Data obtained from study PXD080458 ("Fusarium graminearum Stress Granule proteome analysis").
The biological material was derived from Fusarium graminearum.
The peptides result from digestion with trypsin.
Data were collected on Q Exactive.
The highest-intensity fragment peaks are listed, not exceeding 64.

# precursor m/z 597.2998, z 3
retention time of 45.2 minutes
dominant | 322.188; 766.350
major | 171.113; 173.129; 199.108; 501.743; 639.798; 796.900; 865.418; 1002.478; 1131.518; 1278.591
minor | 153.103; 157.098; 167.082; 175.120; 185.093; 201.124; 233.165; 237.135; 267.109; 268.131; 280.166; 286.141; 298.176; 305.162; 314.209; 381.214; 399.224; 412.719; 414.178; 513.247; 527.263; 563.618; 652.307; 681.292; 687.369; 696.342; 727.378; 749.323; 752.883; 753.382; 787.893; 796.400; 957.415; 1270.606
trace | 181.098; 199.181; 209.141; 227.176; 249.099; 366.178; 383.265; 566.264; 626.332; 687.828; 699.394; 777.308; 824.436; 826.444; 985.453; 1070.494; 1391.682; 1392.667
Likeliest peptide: TPSLIFEHVNNTDFR
Conf.: 0.99
Molecular formula: C80H120N22O25
Theoretical neutral mass: 1788.8795 Da
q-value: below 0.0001
Matched peaks: 175.120: y(1), 322.188: y(2), 652.307: y(5), 766.350: y(6), 865.418: y(7), 1002.478: y(8), 501.743: y(8)++, 1131.518: y(9), 566.264: y(9)++, 1278.591: y(10), 639.798: y(10)++, 1391.682: y(11), 696.342: y(11)++, 752.883: y(12)++, 796.400: y(13)++, 563.618: y(14)+++, 199.108: b(2), 286.141: b(3), 399.224: b(4), 305.162: y(2)-NH3, 749.323: y(6)-NH3, 985.453: y(8)-NH3, 687.828: y(11)-NH3++, 787.893: y(13)-NH3++, 181.098: b(2)-H2O, 268.131: b(3)-H2O, 381.214: b(4)-H2O, 171.113: a(2), 157.098: internal-PS-CO, 167.082: internal-PS-H2O, 173.129: internal-SL-CO, 185.093: internal-PS, 199.181: internal-LI-CO, 201.124: internal-SL, 209.141: internal-HV-CO, 227.176: internal-LI, 237.135: internal-HV, 249.099: internal-EH-H2O, 267.109: internal-EH, 280.166: internal-PSL-H2O, 298.176: internal-PSL, 314.209: internal-SLI, 366.178: internal-EHV, 414.178: internal-FEH, 513.247: internal-FEHV, 527.263: internal-IFEH, 687.369: internal-PSLIFE, 753.382: y(12)++ isotope, 796.900: y(13)++ isotope